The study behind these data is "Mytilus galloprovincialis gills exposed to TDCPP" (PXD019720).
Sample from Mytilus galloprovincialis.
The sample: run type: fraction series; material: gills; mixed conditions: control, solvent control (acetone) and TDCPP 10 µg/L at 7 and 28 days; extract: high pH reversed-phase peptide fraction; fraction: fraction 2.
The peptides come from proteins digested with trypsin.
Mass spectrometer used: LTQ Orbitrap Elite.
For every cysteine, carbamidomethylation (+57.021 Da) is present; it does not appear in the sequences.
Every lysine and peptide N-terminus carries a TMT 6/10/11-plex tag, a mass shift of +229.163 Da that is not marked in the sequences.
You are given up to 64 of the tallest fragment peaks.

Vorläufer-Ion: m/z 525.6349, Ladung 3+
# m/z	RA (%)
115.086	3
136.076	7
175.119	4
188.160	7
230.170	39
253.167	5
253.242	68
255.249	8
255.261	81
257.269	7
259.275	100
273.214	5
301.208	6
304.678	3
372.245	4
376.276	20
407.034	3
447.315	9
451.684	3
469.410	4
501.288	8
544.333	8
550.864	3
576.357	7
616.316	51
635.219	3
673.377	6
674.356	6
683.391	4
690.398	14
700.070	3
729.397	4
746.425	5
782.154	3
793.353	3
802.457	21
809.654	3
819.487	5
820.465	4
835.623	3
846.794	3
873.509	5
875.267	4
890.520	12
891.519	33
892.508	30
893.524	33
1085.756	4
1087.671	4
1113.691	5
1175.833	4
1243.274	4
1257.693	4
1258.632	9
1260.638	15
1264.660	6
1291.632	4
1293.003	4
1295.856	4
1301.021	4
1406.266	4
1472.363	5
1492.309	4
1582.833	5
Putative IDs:
#1 AAEDLRNEAK: 0.99
Modified residues: only the fixed ones
Precursor error: -0.1 ppm
Explained intensity: 23%
Backbone bonds with an ion: 9 of 9
Species: Mytilus galloprovincialis
Residues whose order the peaks leave open: none
Peak labels: 230.170 [cleaved tag], 273.214 [a1], 301.208 [b1], 372.245 [b2], 376.276 [y1], 447.315 [y2], 501.288 [b3], 576.357 [y3], 616.316 [b4], 673.377 [y4-NH3], 690.398 [y4], 729.397 [b5]